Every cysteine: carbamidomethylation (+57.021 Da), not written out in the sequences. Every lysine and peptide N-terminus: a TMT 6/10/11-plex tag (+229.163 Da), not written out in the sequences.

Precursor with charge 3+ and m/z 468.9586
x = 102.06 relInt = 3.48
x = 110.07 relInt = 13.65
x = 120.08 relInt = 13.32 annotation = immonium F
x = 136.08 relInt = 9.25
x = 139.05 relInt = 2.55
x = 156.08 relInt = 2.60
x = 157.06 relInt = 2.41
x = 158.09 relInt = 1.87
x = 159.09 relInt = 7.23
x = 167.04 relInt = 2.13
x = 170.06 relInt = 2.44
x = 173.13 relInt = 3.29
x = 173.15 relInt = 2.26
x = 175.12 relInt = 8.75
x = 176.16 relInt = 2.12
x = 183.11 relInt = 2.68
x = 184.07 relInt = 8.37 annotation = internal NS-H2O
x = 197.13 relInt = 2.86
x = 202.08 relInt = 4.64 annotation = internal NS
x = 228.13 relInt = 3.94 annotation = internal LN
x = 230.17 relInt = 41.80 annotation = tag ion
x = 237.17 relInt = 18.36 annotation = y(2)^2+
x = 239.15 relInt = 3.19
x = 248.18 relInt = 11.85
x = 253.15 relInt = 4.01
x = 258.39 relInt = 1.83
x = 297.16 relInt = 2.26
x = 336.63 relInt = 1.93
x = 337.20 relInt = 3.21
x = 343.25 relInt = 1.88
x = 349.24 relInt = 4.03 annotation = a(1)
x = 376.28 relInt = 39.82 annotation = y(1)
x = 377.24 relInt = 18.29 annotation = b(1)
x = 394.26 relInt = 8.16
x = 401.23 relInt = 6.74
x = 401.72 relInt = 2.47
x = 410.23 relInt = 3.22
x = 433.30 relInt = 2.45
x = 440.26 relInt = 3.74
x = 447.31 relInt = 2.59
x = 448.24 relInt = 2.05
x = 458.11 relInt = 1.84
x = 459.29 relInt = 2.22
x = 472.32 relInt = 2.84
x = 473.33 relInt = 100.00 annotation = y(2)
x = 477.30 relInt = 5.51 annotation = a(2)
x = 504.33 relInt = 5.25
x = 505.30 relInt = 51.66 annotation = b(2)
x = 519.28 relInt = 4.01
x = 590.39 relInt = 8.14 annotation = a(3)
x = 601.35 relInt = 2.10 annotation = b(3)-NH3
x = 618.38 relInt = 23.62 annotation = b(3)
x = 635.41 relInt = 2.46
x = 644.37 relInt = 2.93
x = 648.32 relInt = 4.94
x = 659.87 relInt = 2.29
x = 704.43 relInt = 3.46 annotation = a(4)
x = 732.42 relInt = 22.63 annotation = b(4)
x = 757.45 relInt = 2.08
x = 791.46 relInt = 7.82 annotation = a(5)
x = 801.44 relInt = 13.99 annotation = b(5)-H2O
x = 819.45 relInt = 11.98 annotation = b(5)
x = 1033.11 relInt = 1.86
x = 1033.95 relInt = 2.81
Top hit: FQLNSLPK
Estimated probability: 99%
Formula: C60[13C]8H111N13[15N]2O16
Mass error: -0.2 ppm
Share of listed intensity explained: 71%
Bonds covered: 7 of 7
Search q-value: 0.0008
Organism: Mus musculus
Neutral mass: 1403.854 Da
Order not fixed by the main ion series: none

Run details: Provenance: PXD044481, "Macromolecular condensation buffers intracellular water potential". The material is from Mus musculus. Conditions of this sample: material: primary lung fibroblasts; tmt channels: control, hypoosmotic, hyperosmotic, low temperature, high temperature (duplicates) mixed in one run. The protease used was trypsin. Fragmentation was carried out by HCD, with Q Exactive as the instrument.